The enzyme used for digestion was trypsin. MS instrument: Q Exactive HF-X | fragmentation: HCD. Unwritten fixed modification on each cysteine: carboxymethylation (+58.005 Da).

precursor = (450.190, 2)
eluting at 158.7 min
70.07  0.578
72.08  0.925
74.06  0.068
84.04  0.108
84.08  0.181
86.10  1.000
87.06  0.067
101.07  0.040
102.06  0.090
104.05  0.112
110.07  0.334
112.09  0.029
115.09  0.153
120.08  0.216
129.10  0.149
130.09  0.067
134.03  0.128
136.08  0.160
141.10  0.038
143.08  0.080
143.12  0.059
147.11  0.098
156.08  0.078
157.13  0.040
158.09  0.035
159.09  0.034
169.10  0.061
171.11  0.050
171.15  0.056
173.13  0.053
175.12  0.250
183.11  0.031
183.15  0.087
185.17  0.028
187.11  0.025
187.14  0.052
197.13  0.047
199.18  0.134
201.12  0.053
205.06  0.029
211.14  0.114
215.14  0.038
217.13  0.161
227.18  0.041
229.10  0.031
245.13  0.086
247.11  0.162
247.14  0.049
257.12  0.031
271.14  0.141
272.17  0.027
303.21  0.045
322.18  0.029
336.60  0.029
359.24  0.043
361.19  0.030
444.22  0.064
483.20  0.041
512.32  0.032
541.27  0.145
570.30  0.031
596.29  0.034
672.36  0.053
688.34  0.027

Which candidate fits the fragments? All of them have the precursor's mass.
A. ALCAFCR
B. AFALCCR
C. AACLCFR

Result: C, AACLCFR. Matching b and y ions: 2 for A, 1 for B and 5 for C.

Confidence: secure, 99%
Labelled peaks: 86.10 imm. L/I; 112.09 imm. R-NH3; 115.09 a2; 120.08 imm. F; 143.08 b2; 158.09 y1-NH3; 175.12 y1; 322.18 y2; 483.20 y3; 596.29 y4